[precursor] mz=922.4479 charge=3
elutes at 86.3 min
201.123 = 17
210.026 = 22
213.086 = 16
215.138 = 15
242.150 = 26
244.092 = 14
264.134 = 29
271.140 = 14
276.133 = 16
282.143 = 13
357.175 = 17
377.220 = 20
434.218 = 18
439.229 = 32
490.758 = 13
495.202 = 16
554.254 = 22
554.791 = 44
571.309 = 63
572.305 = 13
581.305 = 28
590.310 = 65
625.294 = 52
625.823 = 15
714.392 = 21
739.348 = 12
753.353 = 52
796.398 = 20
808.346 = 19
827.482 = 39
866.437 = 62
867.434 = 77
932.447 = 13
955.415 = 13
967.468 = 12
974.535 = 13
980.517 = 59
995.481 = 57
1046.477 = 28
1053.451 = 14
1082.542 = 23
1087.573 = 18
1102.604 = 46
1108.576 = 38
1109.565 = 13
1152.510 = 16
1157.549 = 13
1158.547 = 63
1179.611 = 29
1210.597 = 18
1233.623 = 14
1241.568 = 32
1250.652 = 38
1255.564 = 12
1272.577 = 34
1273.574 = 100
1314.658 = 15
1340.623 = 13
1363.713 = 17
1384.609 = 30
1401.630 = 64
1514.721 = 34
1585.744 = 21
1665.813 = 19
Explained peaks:
439.229	y3 +TYR
554.254	y4 +D
625.294	y5 +A
753.353	y6 +Q
866.437	y7 +L
995.481	y8 +E
1158.547	y9 +Y
1273.574	y10 +D
1401.630	y11 +Q
1514.721	y12 +L
1585.744	y13 +A
581.305	b6
796.398	b8 +SQ
867.434	b9 +A
434.218	b9(2+)
980.517	b10 +L
490.758	b10(2+)
1108.576	b11 +Q
554.791	b11(2+)
1179.611	b12 +A
590.310	b12(2+)
1250.652	b13 +A
625.823	b13(2+)
1255.564	y10-H2O
1384.609	y11-NH3
1233.623	b13-NH3
201.123	internal LS
242.150	internal LQ
244.092	internal QD
271.140	internal QAA
357.175	internal LQD
Candidate sequences: {"ATASHLSQALQAALQDYELQADTYR selected as M+1": "90%"}
PTMs: none
Chemical formula: C119H186N34O42
Monoisotopic mass: 2763.3464 Da
Share of listed intensity explained: 63%
Organism: Homo sapiens
Order not fixed by the main ion series: A1-L6, S7-Q8, T23-R25

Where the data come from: Taxonomy: Homo sapiens. Conditions of this sample: material: lung tissue; clinical group: lung adenocarcinoma tumor; method: nanoLC-MS/MS, Q Exactive Plus, data-dependent, label-free. Digestion was done with trypsin. Precursors were fragmented using HCD.